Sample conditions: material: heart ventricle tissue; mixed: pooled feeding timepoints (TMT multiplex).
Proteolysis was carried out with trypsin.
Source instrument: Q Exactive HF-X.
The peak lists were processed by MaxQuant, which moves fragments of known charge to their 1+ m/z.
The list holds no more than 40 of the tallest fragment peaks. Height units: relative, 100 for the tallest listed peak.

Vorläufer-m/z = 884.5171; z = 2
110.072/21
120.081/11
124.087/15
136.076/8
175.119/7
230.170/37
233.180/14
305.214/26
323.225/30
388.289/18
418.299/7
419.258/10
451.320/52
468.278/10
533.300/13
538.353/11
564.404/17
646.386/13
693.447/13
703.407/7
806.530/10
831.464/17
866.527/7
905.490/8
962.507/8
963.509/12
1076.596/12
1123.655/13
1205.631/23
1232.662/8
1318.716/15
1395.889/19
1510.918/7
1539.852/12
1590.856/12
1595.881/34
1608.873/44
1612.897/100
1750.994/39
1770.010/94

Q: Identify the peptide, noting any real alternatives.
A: (+304.21)-NNLGQMLEIK(+304.21)
Assignment confidence: 99%

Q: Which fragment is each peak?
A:
305.214,cleaved tag
419.258,b1
451.320,y1
533.300,b2
564.404,y2
646.386,b3
693.447,y3
703.407,b4
806.530,y4
831.464,b5
962.507,b6

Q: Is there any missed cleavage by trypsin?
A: It has none.

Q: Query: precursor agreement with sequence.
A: The calculated m/z equals 884.5178; accordingly, the error equals -0.8 ppm.